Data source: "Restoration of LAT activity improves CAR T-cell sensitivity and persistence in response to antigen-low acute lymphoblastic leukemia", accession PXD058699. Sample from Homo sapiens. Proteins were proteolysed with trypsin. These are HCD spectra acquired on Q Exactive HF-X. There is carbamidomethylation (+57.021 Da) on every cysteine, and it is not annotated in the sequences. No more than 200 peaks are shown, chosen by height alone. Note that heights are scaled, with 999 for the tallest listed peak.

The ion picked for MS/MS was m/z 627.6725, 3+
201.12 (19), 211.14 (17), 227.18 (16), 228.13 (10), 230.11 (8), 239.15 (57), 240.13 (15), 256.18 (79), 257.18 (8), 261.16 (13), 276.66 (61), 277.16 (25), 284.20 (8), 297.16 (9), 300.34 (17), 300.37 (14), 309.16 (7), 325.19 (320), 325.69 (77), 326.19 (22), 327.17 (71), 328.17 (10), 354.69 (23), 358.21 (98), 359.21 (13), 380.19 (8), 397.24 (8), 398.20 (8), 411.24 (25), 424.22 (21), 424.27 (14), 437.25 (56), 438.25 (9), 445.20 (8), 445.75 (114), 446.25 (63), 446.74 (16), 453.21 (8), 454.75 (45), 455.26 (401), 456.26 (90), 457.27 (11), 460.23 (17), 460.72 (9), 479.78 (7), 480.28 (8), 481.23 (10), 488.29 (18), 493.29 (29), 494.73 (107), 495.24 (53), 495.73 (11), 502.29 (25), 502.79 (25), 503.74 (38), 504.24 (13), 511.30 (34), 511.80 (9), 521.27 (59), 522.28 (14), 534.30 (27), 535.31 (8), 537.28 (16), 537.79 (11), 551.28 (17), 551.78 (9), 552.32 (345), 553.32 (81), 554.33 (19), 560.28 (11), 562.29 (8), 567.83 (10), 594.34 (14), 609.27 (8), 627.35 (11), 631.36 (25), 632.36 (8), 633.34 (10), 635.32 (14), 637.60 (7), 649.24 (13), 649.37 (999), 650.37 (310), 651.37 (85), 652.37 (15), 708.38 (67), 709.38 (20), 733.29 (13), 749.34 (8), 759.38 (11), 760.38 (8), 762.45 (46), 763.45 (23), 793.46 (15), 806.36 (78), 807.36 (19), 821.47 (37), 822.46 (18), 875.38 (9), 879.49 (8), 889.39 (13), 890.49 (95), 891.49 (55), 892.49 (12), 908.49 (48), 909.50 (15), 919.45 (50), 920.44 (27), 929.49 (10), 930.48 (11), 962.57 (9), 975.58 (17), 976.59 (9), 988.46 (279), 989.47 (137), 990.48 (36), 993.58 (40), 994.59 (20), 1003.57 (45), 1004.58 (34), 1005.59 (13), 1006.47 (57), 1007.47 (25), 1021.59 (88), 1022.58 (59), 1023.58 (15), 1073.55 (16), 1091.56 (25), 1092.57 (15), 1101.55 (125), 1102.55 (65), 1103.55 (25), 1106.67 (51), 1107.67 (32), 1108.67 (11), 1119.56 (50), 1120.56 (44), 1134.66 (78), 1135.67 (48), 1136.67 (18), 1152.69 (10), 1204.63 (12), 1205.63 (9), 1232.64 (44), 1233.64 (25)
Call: VRPAS(ph)TGGLSLLPPPPGGK (65%); else VRPAST(ph)GGLSLLPPPPGGK (35%)
Positional isomers that this scan does not fully resolve.
Source protein: Adaptin ear-binding coat-associated protein 2 (NECAP2, Q9NVZ3)
Residues: 177-195
Taxon: Homo sapiens
Marked peaks, taking the likeliest candidate: internal LS at 201.12; internal LP at 211.14; internal LL at 227.18; y5++ at 228.13; b2-NH3 at 239.15; b2 at 256.18; b2 isotope at 257.18; y3 at 261.16; y6++ at 276.66; y6++ isotope at 277.16; internal PPGG at 309.16; y7++ at 325.19; y7++ isotope at 325.69; y7++ 2nd isotope at 326.19; b8-H3PO4++ at 354.69; y4 at 358.21; y4 isotope at 359.21; b9-H3PO4++ at 411.24; b4 at 424.27; b10-H3PO4++ at 454.75; y5 at 455.26; y5 isotope at 456.26; y5 2nd isotope at 457.27; b9++ at 460.23; b9++ isotope at 460.72; b5-H3PO4 at 493.29; b10-H2O++ at 494.73; b10-H2O++ isotope at 495.24; b10-H2O++ 2nd isotope at 495.73; b10++ at 503.74; b10++ isotope at 504.24; b11-H3PO4++ at 511.30; b11-H3PO4++ isotope at 511.80; b11-H2O++ at 551.28; b11-H2O++ isotope at 551.78; y6 at 552.32; y6 isotope at 553.32; y6 2nd isotope at 554.33; b11++ at 560.28; b12-H3PO4++ at 567.83; b6-H3PO4 at 594.34; y7 at 649.37; y7 isotope at 650.37; y7 2nd isotope at 651.37; y7 3rd isotope at 652.37; b8-H3PO4 at 708.38; b8-H3PO4 isotope at 709.38; b7 at 749.34; y8 at 762.45; y8 isotope at 763.45; b8 at 806.36; b8 isotope at 807.36; b9-H3PO4 at 821.47; b9-H3PO4 isotope at 822.46; b10-H3PO4 at 908.49; b10-H3PO4 isotope at 909.50; b9 at 919.45; b9 isotope at 920.44; y10 at 962.57; b10-H2O at 988.46; b10-H2O isotope at 989.47; b10-H2O 2nd isotope at 990.48; b10 at 1006.47; b10 isotope at 1007.47; b11-H3PO4 at 1021.59; b11-H3PO4 isotope at 1022.58; b11-H3PO4 2nd isotope at 1023.58; a11 at 1091.56; a11 isotope at 1092.57; b11-H2O at 1101.55; b11-H2O isotope at 1102.55; b11-H2O 2nd isotope at 1103.55; b11 at 1119.56; b11 isotope at 1120.56; b12-H3PO4 at 1134.66; b12-H3PO4 isotope at 1135.67; b12-H3PO4 2nd isotope at 1136.67; b12 at 1232.64; b12 isotope at 1233.64